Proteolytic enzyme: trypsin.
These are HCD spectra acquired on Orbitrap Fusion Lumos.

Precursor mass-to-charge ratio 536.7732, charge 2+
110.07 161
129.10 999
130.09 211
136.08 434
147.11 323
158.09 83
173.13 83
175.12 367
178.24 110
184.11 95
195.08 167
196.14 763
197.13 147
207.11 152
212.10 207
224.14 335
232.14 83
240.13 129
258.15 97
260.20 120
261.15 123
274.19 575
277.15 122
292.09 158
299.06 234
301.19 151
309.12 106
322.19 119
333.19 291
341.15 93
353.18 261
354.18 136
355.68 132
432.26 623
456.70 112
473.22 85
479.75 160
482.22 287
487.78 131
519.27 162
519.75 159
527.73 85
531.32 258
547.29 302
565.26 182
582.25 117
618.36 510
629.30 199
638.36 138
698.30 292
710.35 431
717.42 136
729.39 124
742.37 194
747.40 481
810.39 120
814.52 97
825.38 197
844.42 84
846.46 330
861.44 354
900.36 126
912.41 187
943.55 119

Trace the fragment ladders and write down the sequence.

The precursor, m/z 536.7732 with charge state 2+, has neutral mass 1071.532 Da.

Reading from the C-terminal end, the y series starts at water plus a proton (19.018):
y1 175.12: +156.10 = R
y2 232.14: +57.02 = G
y3 333.19: +101.05 = T
y4 432.26: +99.07 = V
y5 531.32: +99.06 = V
y6 618.36: +87.04 = S
y7 747.40: +129.04 = E
y8 861.44: +114.04 = N
Intact peptide (MH+) less the final y ion: 211.10 = possibly N + P

Reading, N- to C-terminus: <gap 211.10>NESVVTGR (unresolved stretches are given as masses).

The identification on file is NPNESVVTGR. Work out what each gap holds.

211.10: NP, 211.096 by calculation
Peptide mass: 1071.531 Da (calculated).

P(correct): 99%
Fragment assignments:
m/z 175.12: y1
m/z 232.14: y2
m/z 333.19: y3
m/z 432.26: y4
m/z 531.32: y5
m/z 618.36: y6
m/z 747.40: y7
m/z 861.44: y8
m/z 479.75: y9²⁺
m/z 212.10: b2
m/z 158.09: y1-NH3
m/z 729.39: y7-H2O
m/z 844.42: y8-NH3
m/z 195.08: b2-NH3
m/z 309.12: b3-NH3
m/z 184.11: a2
m/z 240.13: int(VTG-H2O)
m/z 258.15: int(VTG)
m/z 341.15: int(PNE)